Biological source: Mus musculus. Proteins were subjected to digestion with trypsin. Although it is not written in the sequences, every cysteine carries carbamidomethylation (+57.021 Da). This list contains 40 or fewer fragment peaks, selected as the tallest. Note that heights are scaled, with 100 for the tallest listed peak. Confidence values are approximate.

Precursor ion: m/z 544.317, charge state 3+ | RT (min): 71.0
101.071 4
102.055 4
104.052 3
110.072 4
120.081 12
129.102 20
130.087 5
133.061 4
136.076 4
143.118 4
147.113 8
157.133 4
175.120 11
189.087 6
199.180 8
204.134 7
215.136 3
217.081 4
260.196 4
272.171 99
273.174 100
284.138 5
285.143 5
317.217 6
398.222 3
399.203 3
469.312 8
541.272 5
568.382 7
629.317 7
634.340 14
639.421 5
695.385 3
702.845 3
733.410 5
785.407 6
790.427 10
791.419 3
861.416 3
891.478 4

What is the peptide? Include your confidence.
1. KAVGIVATTGVSTEIGK, 99%

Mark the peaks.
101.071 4 ?
102.055 4 E immonium
104.052 3 ?
110.072 4 ?
120.081 12 ?
129.102 20 y1-H2O
130.087 5 y1-NH3
133.061 4 ?
136.076 4 ?
143.118 4 ?
147.113 8 y1
157.133 4 ?
175.120 11 ?
189.087 6 ?
199.180 8 ?
204.134 7 y2
215.136 3 ?
217.081 4 ?
260.196 4 ?
272.171 99 ?
273.174 100 ?
284.138 5 ?
285.143 5 ?
317.217 6 y3
398.222 3 ?
399.203 3 ?
469.312 8 b5
541.272 5 ?
568.382 7 b6
629.317 7 ?
634.340 14 y6
639.421 5 b7
695.385 3 ?
702.845 3 ?
733.410 5 y7
785.407 6 ?
790.427 10 y8
791.419 3 ?
861.416 3 ?
891.478 4 y9

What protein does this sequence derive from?
Sarcoplasmic/endoplasmic reticulum calcium ATPase 1 (Atp2a1, Q8R429), residues 218 to 234.

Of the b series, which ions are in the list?
b5, b6 and b7.